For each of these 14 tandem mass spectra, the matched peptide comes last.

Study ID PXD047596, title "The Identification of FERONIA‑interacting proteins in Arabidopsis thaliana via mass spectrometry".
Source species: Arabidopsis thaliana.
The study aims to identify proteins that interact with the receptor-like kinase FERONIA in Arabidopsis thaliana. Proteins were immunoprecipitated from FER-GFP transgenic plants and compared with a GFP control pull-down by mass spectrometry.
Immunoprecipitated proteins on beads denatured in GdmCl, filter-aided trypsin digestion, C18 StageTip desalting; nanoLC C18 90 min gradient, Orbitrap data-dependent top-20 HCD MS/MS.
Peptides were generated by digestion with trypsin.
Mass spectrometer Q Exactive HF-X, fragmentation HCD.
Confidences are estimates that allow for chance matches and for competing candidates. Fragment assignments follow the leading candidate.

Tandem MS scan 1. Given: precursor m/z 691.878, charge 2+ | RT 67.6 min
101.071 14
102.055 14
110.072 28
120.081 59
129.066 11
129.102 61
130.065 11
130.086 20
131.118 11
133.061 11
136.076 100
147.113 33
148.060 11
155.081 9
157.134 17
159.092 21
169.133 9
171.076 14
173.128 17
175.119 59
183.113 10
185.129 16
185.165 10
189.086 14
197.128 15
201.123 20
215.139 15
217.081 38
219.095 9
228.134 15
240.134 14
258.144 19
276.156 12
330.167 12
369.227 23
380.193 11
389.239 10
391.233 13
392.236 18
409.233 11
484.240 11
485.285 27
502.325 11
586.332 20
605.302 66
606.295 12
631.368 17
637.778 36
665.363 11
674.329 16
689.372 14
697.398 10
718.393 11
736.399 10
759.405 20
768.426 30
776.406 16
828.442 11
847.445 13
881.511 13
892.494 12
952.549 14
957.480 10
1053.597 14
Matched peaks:
y1 147.113
y2 276.156
y3 389.239
y4 502.325
y5 631.368
y6 768.426
y7 881.511
y8 952.549
y9 1053.597
b2 217.081
b3 330.167
y1-H2O 129.102
y1-NH3 130.086
y2-H2O 258.144
b5-H2O 484.240
a2 189.086
IHE internal 380.193
E immonium 102.055
H immonium 110.072
Suggested sequence: TDLTAIHEILEK
Assignment confidence: 99%
Species: Arabidopsis thaliana
Order not shown by the fragments: T1-D2

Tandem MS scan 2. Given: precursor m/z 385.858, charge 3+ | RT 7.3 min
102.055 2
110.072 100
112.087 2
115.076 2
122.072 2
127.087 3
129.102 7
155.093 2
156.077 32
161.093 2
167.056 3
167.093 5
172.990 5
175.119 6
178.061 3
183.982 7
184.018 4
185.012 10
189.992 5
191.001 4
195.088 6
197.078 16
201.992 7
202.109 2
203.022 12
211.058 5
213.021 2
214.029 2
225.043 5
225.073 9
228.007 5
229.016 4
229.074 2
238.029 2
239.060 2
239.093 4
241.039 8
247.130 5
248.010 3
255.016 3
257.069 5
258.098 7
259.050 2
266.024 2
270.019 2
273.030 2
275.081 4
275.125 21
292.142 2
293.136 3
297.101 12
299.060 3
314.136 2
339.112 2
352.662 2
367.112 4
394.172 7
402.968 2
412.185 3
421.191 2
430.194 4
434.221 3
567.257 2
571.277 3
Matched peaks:
y1 175.119
y3 434.221
y4 571.277
b2 195.088
b3-H2O 314.136
a2 167.093
HGP internal 292.142
H immonium 110.072
R-NH3 immonium 112.087
Suggested sequence: GHHGPVHC[Carbamidomethyl]VR
Assignment confidence: 90%
Order not shown by the fragments: G1-H2, H3-V6, C8-V9

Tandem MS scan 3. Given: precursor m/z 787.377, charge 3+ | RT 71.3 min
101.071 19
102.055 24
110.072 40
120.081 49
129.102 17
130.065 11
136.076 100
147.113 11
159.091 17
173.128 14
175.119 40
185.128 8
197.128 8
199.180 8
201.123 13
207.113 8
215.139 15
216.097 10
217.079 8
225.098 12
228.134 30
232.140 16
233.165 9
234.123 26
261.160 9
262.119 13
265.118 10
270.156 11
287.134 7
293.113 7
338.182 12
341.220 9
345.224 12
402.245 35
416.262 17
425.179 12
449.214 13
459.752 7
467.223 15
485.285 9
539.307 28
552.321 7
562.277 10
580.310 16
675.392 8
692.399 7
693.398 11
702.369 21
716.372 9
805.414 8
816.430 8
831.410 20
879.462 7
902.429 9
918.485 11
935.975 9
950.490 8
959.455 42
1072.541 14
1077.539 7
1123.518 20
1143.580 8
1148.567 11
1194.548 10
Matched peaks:
y1 175.119
y3 345.224
y4 402.245
y5 539.307
y5²⁺ 270.156
y6 702.369
y7 831.410
y9 1123.518
y10 1194.548
b4 467.223
b5 580.310
b6 693.398
b8 879.462
b9 950.490
b4-H2O 449.214
b11-H2O 1148.567
a1 102.055
a2 215.139
LS-CO internal 173.128
LA internal 185.128
LS internal 201.123
SH internal 225.098
GAV internal 228.134
YE-CO internal 265.118
YE internal 293.113
LSH internal 338.182
H immonium 110.072
Y immonium 136.076
Suggested sequence: ELSHLLADASEAYEEYHGAVR
Assignment confidence: 99%
Order not shown by the fragments: E1-H4, A7-D8, S10-E11, Y13-E14, A19-V20

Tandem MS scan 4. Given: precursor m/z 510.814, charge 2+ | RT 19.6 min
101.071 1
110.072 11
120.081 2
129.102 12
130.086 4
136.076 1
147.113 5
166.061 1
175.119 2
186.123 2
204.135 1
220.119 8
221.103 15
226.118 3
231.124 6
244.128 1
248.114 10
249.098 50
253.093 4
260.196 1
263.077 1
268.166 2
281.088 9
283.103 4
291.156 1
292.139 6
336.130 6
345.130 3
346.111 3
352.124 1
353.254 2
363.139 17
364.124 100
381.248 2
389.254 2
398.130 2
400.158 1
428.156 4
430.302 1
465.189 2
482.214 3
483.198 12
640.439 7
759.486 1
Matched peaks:
y1 147.113
y2 260.196
y4 430.302
y6 640.439
y7²⁺ 389.254
b2 244.128
y1-H2O 129.102
y1-NH3 130.086
b2-H2O 226.118
H immonium 110.072
Suggested sequence: DKHPIGILK
Assignment confidence: 90%
Order not shown by the fragments: D1-K2, P4-I5, G6-I7

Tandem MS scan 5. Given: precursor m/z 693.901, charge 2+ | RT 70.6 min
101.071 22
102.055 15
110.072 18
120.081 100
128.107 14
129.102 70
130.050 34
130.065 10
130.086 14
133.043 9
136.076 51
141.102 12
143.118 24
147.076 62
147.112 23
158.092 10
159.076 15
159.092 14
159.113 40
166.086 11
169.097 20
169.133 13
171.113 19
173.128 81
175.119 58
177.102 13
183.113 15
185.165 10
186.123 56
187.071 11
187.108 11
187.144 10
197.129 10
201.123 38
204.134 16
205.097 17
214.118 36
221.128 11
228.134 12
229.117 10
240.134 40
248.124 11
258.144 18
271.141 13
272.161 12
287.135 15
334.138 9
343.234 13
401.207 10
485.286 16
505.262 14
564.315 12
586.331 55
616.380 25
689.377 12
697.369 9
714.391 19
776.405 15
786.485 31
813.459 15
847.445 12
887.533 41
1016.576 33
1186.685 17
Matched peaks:
y1 175.119
y5 616.380
y7 786.485
y8 887.533
y9 1016.576
y11 1186.685
b2 201.123
b3 258.144
y1-NH3 158.092
b2-H2O 183.113
b3-H2O 240.134
a2 173.128
TGL internal 272.161
TGLE internal 401.207
Q immonium 101.071
E immonium 102.055
Suggested sequence: VTGLETGISLLQR
Assignment confidence: 99%
Species: Arabidopsis thaliana
Order not shown by the fragments: V1-T2, G7-I8, S9-Q12

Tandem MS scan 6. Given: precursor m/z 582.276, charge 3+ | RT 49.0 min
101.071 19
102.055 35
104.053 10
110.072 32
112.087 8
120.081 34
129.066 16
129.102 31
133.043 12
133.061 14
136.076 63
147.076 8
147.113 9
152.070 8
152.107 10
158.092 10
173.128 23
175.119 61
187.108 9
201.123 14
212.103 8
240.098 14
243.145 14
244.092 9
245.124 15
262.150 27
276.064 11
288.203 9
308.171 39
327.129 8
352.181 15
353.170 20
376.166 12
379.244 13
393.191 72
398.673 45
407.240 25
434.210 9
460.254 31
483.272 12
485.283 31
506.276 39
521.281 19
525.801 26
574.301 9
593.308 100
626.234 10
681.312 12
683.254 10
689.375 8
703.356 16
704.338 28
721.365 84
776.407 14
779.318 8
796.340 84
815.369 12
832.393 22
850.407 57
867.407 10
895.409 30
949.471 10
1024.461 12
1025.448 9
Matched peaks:
y1 175.119
y2 262.150
y3 393.191
y4 506.276
y5 593.308
y6 721.365
y7 850.407
y8 949.471
b3 308.171
b4 407.240
b5 521.281
b6 681.312
b7 796.340
b7²⁺ 398.673
b8 895.409
y1-NH3 158.092
y2-NH3 245.124
y3-NH3 376.166
y6-H2O 703.356
y6-NH3 704.338
y6-H2O²⁺ 352.181
y7-H2O 832.393
b7-NH3 779.318
a4 379.244
a8 867.407
SI-CO internal 173.128
SI internal 201.123
C[Carbamidomethyl]D internal 276.064
Q immonium 101.071
E immonium 102.055
M immonium 104.053
H immonium 110.072
R-NH3 immonium 112.087
C(cam) immonium 133.043
Suggested sequence: LGHVNC[Carbamidomethyl]DVEQSIMSR
Assignment confidence: 99%
Species: Arabidopsis thaliana
Order not shown by the fragments: L1-H3

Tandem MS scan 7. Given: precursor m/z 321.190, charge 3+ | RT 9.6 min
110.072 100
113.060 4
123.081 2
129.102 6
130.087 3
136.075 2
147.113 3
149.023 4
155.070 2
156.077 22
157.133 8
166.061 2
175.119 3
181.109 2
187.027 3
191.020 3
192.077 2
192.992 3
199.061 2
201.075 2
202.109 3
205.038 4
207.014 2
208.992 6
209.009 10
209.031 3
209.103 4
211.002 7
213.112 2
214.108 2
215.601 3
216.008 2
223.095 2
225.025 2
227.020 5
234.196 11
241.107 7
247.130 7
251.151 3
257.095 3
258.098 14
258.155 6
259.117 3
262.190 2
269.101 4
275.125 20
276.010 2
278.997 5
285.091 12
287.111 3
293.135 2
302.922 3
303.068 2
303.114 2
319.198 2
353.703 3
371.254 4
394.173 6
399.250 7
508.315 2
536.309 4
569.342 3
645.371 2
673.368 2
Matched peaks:
y1 147.113
y3 319.198
y5 569.342
y6²⁺ 353.703
y1-H2O 129.102
y1-NH3 130.087
a2 157.133
H immonium 110.072
Suggested sequence: AIAHHLTAK
Assignment confidence: 90%
Order not shown by the fragments: A1-A3, H5-L6, T7-A8

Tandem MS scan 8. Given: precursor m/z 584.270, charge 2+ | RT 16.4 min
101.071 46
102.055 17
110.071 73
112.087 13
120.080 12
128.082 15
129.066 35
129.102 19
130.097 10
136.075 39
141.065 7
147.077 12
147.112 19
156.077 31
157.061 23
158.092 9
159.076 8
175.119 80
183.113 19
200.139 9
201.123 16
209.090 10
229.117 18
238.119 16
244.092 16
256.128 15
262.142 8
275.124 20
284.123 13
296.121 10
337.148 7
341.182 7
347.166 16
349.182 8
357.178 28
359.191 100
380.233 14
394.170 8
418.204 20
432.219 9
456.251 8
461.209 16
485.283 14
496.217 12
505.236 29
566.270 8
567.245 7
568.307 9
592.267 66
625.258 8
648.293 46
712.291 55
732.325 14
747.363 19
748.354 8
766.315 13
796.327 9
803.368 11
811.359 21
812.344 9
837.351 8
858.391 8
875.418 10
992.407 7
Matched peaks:
y1 175.119
y3 349.182
y4 496.217
y5 625.258
y6 712.291
y7 811.359
b2 229.117
b3 357.178
y1-NH3 158.092
y4-CH4SO 432.219
y6-CH4SO 648.293
y7-CH4SO 747.363
y8-CH4SO 875.418
y8-H2O²⁺ 461.209
a2 201.123
Q immonium 101.071
E immonium 102.055
R-NH3 immonium 112.087
Suggested sequence: LDQVSEM[Oxidation]SSR
Assignment confidence: 99%
Order not shown by the fragments: L1-D2

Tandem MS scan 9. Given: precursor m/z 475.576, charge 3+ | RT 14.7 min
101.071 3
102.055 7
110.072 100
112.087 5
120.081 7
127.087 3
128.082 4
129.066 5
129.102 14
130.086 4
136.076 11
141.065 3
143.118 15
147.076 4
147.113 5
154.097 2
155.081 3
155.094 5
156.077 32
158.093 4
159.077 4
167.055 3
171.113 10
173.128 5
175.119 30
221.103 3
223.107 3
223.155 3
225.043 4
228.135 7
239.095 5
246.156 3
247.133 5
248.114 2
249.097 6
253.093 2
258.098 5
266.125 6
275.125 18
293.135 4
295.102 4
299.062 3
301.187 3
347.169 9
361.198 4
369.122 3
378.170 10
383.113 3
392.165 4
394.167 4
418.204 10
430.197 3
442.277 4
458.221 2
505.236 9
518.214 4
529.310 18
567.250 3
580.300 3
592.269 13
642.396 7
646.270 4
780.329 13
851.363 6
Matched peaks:
y1 175.119
y4 442.277
y5 529.310
y6 642.396
y10²⁺ 580.300
b2 266.125
b4 518.214
b5 646.270
b6²⁺ 392.165
y1-NH3 158.093
b2-H2O 248.114
b2-NH3 249.097
Q immonium 101.071
H immonium 110.072
R-NH3 immonium 112.087
Suggested sequence: HQHDQHISGPLR
Assignment confidence: 99%
Order not shown by the fragments: H1-Q2, H3-D4, G9-L11

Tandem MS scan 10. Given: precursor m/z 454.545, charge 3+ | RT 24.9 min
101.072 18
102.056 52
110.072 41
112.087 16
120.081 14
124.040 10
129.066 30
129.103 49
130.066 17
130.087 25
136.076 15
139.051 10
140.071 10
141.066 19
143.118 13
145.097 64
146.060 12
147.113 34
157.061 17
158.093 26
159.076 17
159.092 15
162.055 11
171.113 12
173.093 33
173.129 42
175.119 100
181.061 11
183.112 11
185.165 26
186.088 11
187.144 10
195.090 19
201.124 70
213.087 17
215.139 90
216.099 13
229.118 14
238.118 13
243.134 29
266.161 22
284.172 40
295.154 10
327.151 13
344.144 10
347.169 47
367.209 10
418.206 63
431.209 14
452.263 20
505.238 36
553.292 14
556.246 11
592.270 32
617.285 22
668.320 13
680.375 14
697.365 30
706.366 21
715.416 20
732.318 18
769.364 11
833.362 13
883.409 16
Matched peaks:
y1 147.113
y2 284.172
y3 431.209
y4 617.285
y5 732.318
y6 833.362
b2 243.134
y1-H2O 129.103
y1-NH3 130.087
y2-H2O 266.161
y3-CH4SO 367.209
y4-CH4SO 553.292
y5-CH4SO 668.320
y6-CH4SO 769.364
y7-CH4SO 883.409
a2 215.139
E immonium 102.056
H immonium 110.072
W immonium 159.092
Suggested sequence: LETANTDWM[Oxidation]HK
Assignment confidence: 99%
Order not shown by the fragments: L1-E2, T3-N5

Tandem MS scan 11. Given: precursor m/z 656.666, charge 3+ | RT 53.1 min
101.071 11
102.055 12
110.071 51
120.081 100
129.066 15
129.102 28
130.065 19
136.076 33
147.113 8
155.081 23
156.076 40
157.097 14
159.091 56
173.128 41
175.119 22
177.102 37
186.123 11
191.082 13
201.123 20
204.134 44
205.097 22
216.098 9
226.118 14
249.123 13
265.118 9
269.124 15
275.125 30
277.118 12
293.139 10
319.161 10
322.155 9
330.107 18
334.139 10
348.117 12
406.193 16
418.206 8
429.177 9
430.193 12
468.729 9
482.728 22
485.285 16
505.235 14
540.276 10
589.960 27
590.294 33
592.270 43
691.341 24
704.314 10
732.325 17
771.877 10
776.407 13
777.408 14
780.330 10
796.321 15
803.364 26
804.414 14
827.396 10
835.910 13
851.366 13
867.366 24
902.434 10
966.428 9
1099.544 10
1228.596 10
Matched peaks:
y1 147.113
y2 204.134
y3 319.161
y4 406.193
y5 592.270
y6 691.341
y10 1099.544
y11 1228.596
y14²⁺ 771.877
y16²⁺ 835.910
y17³⁺ 589.960
b2 201.123
y1-H2O 129.102
y2-H2O 186.123
y16-NH3²⁺ 827.396
b18-H2O²⁺ 902.434
a2 173.128
PGA internal 226.118
PGATNV internal 540.276
E immonium 102.055
H immonium 110.071
W immonium 159.091
y17³⁺ isotope 590.294
Suggested sequence: LSPGATNVETGHIVWSDGK
Assignment confidence: 99%
Order not shown by the fragments: L1-S2, G4-A5, T6-V8, T10-I13

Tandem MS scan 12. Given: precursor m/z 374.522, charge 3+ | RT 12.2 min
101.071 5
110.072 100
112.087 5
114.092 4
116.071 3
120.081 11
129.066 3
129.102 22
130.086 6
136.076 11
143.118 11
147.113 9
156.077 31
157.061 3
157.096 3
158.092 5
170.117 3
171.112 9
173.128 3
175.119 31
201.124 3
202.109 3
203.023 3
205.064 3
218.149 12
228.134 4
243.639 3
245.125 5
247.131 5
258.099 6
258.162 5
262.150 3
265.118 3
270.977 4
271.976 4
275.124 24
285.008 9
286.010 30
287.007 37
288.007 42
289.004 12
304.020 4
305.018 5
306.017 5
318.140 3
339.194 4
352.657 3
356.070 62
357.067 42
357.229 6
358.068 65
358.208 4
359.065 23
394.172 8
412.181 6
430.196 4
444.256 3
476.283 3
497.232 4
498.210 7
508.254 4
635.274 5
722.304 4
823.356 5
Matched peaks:
y1 175.119
y3 498.210
y4 635.274
y4²⁺ 318.140
y5 722.304
y6 823.356
y6²⁺ 412.181
y6³⁺ 275.124
y8²⁺ 497.232
y1-NH3 158.092
H immonium 110.072
R-NH3 immonium 112.087
Y immonium 136.076
Suggested sequence: KGLTSHC[Carbamidomethyl]YR
Assignment confidence: 99%
Order not shown by the fragments: G2-L3, C7-Y8

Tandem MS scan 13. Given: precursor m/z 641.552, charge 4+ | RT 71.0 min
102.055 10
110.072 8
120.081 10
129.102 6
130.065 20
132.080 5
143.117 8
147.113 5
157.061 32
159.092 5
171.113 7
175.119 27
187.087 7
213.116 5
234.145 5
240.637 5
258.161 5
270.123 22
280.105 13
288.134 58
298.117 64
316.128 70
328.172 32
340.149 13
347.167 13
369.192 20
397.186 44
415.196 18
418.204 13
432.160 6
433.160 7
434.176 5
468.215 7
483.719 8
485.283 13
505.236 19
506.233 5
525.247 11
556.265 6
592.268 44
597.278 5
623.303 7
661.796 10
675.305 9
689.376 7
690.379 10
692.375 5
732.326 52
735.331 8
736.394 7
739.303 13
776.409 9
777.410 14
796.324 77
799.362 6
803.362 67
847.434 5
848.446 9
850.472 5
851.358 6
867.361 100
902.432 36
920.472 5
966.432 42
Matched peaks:
y1 147.113
y2 234.145
y5 623.303
y6 736.394
b3 328.172
b4²⁺ 213.116
b5 556.265
b11²⁺ 597.278
b12²⁺ 661.796
b13²⁺ 735.331
b14²⁺ 799.362
y1-H2O 129.102
b5-NH3²⁺ 270.123
E immonium 102.055
H immonium 110.072
F immonium 120.081
Suggested sequence: RGNPMSEQGVHEFQTEIEM[Oxidation]LSK
Assignment confidence: 90%
Order not shown by the fragments: R1-N3, S6-H11, T15-E16, E18-L20

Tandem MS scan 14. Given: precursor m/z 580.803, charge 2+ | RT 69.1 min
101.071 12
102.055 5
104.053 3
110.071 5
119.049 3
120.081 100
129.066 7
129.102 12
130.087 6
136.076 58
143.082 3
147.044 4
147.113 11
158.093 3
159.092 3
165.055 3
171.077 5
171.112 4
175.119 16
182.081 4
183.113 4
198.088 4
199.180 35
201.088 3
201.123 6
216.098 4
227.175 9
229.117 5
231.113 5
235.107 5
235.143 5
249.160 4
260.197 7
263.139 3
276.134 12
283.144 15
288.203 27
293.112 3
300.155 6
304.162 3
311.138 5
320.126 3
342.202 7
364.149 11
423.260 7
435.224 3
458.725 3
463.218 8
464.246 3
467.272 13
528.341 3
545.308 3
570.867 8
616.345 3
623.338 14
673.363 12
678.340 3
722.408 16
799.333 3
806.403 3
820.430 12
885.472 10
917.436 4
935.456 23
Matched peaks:
y1 147.113
y2 260.197
y3 423.260
y5 623.338
y6 722.408
y7 885.472
b2 129.066
b3 276.134
y1-H2O 129.102
y1-NH3 130.087
a2 101.071
VA internal 171.112
AE internal 201.088
YV-CO internal 235.143
YV internal 263.139
FY-CO internal 283.144
EY internal 293.112
VAE internal 300.155
FY internal 311.138
AEY internal 364.149
YVAE internal 463.218
E immonium 102.055
F immonium 120.081
Y immonium 136.076
Suggested sequence: GAFYVAEYIK
Assignment confidence: 99%
Order not shown by the fragments: G1-A2, A6-E7